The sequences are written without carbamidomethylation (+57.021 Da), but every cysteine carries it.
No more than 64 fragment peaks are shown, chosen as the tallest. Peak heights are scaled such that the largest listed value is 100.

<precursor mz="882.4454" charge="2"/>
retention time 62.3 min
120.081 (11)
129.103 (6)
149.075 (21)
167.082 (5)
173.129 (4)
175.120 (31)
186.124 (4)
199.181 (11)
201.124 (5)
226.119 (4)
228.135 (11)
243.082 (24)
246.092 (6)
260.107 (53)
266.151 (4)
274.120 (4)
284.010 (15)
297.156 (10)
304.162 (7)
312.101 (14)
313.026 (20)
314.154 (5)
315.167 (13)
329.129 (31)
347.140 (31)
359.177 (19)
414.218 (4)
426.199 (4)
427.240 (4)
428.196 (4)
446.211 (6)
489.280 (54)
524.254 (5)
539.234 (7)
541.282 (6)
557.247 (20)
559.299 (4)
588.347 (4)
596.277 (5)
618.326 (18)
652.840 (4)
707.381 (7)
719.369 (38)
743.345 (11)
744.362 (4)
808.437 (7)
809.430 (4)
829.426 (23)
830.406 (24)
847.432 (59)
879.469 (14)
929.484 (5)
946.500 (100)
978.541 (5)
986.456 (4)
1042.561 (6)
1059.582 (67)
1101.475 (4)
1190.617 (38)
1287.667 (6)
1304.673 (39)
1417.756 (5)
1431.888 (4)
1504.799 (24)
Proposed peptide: MQSLNMLVQTEGKER 99%
Mods: none
Monoisotopic mass: 1762.8706 Da
Error: +3.2 ppm
Matched intensity: 77%
Protein: Probable bifunctional dTTP/UTP pyrophosphatase/methyltransferase protein (ASMTL, O95671)
Order not fixed by the main ion series: M1-Q2, G12-K13
Peak labels: 175.120 y1; 304.162 y2; 489.280 y4; 618.326 y5; 719.369 y6; 847.432 y7; 946.500 y8; 1059.582 y9; 1190.617 y10; 1304.673 y11; 652.840 y11(2+); 1417.756 y12; 1504.799 y13; 260.107 b2; 347.140 b3; 829.426 y7-H2O; 830.406 y7-NH3; 929.484 y8-NH3; 1042.561 y9-NH3; 243.082 b2-NH3; 329.129 b3-H2O; 557.247 b5-NH3; 173.129 internal-SL-CO; 186.124 internal-GK; 201.124 internal-SL; 228.135 internal-LN; 246.092 internal-NM; 297.156 internal-SLN-H2O; 315.167 internal-SLN; 359.177 internal-LNM; 446.211 internal-SLNM

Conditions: Species: Homo sapiens. Spectra were acquired by HCD fragmentation.